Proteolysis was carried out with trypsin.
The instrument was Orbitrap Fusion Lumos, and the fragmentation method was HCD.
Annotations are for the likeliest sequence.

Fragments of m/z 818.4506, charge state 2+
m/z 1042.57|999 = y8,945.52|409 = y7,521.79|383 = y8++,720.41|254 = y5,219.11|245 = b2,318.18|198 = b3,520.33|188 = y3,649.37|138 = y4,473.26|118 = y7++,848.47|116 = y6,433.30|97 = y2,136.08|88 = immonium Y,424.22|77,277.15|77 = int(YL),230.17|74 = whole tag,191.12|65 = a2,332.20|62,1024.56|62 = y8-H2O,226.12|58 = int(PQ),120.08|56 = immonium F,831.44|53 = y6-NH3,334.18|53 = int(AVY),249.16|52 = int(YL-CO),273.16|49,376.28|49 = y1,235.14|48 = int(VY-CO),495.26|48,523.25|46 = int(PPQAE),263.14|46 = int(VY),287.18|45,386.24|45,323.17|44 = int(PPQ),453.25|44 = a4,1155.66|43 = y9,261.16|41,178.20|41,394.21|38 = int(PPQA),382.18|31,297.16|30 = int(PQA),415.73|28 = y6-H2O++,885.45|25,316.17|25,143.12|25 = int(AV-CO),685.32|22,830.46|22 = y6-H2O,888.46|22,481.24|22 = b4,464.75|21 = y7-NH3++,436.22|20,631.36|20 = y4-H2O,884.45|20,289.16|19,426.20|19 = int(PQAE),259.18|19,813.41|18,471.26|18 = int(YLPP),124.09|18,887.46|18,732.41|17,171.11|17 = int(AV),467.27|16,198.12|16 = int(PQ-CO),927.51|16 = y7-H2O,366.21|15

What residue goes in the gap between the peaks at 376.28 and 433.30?
The observed gap, 57.02, agrees with the residue mass of glycine (G), 57.02.

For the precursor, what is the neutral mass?
Using (m/z − 1.00728) × 2, the mass is 1634.887 Da.

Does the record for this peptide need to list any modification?
Yes, the peptide carries a TMT 6/10/11-plex tag on K13.

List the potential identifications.
FAVYLPPQAESGK[TMT6plex] (99%)